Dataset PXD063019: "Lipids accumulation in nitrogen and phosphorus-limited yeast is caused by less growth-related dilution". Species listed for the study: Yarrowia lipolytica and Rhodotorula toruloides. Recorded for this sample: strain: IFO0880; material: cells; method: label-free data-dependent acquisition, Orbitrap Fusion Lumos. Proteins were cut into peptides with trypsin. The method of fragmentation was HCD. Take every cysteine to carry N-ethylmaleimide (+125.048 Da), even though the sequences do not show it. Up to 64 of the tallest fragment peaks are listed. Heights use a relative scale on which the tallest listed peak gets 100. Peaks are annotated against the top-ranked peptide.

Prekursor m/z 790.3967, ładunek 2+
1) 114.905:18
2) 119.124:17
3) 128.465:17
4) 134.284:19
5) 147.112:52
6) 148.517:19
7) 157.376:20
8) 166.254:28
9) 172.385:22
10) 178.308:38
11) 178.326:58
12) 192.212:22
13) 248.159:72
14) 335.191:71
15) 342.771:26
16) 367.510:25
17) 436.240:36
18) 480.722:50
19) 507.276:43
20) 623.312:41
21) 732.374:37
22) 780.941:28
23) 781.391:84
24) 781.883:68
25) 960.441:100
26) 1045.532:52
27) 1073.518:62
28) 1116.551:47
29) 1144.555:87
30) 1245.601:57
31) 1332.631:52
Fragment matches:
y1: 147.112
y2: 248.159
y3: 335.191
y4: 436.240
y5: 507.276
b6: 732.374
b7: 960.441
b7^2+: 480.722
b8: 1073.518
b9: 1144.555
b10: 1245.601
b10^2+: 623.312
b11: 1332.631
precursor-18^2+: 781.391
precursor-17^2+: 781.883
Ranked matches:
#1 RVNQAYCIATSTK 0.99
Modified residues: only the fixed ones | Residues the ladder does not order: R1-Y6